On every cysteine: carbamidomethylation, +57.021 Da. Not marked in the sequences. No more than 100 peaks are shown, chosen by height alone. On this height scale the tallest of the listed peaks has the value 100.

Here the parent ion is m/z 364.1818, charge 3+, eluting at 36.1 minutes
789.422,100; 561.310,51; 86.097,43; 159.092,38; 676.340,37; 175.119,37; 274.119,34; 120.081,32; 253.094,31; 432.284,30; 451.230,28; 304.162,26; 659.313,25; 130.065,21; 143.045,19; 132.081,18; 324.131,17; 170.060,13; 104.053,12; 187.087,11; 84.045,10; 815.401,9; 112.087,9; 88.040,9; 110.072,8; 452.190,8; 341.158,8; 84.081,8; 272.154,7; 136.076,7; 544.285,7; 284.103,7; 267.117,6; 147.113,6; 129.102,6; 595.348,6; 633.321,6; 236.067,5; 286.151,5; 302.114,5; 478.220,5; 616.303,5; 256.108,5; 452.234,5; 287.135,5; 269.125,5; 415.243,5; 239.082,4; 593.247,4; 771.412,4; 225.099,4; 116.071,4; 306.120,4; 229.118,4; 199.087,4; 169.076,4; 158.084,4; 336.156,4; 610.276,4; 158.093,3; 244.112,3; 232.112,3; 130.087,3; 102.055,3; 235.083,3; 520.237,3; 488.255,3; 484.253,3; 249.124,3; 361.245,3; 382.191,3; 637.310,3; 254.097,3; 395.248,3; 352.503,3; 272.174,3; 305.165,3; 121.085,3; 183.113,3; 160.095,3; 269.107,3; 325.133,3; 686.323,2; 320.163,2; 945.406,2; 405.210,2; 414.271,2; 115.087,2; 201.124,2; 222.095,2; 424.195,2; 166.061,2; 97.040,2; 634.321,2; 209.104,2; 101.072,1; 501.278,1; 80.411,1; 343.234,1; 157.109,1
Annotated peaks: 789.422: y(6); 561.310: y(4); 86.097: imm L/I; 159.092: imm W; 676.340: y(5); 175.119: y(1); 274.119: a(2); 659.313: y(5)-17; 84.045: imm E-18; 112.087: imm R-17; 88.040: a(1); 272.154: y(4)-18^2; 544.285: y(4)-17; 284.103: b(2)-18; 302.114: b(2); 415.243: y(3)-17; 771.412: y(6)-18; 229.118: int. ID; 158.093: y(1)-17; 102.055: imm E; 488.255: y(7)^2; 160.095: imm W M+1; 201.124: int. ID-28; 157.109: y(1)-18
Proposed sequence: DWIDETRR
Est. probability: 99%
PTMs: none | Calculated monoisotopic mass: 1089.5203 Da | Precursor error: +3.0 ppm | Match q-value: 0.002 | Protein: FprA family A-type flavoprotein (FUT82_13570, A0A0B7GWN0) | Neutral mass: 1089.524 Da
Looks chimeric with: DHAQWFER (3+), giving 253.094: b(2); 304.162: y(2); 324.131: b(3); 451.230: y(3); 452.190: b(4); 637.310: y(4)

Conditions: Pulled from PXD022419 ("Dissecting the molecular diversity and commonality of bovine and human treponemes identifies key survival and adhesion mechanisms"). Proteins were proteolysed with trypsin. Source instrument: Q Exactive.